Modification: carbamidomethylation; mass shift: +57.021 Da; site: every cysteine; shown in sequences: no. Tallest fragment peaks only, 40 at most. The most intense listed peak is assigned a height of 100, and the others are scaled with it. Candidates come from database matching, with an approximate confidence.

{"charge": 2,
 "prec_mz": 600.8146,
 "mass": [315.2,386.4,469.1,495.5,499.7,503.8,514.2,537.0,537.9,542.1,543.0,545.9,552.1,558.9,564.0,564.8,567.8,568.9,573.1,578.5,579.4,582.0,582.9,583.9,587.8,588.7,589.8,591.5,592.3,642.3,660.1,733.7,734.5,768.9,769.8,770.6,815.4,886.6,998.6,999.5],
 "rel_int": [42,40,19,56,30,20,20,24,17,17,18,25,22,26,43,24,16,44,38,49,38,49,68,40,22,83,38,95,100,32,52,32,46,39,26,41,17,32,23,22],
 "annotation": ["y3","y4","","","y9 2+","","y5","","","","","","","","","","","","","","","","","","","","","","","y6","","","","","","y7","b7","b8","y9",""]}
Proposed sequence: TTDLQQQAPAK 99%
Theoretical neutral mass: 1199.6146 Da | Precursor mass error: +0.0 ppm | Share of listed intensity explained: 19% | Bond coverage: 6 of 10 | From protein: Uncharacterized protein (KP509_34G055000, A0A8T2QK62) | Protein positions: 7617-7627 | Order taken from the database: D3-L4, P9-K11

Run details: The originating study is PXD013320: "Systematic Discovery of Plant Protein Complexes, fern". Sample species: Ceratopteris richardii. Sample conditions: run type: fraction series; material: frond extract; extract: native extract, size exclusion chromatography. Enzymatic digestion was performed using trypsin. The instrument in this experiment was Orbitrap Fusion. Fragment m/z values are accurate only to about 0.5.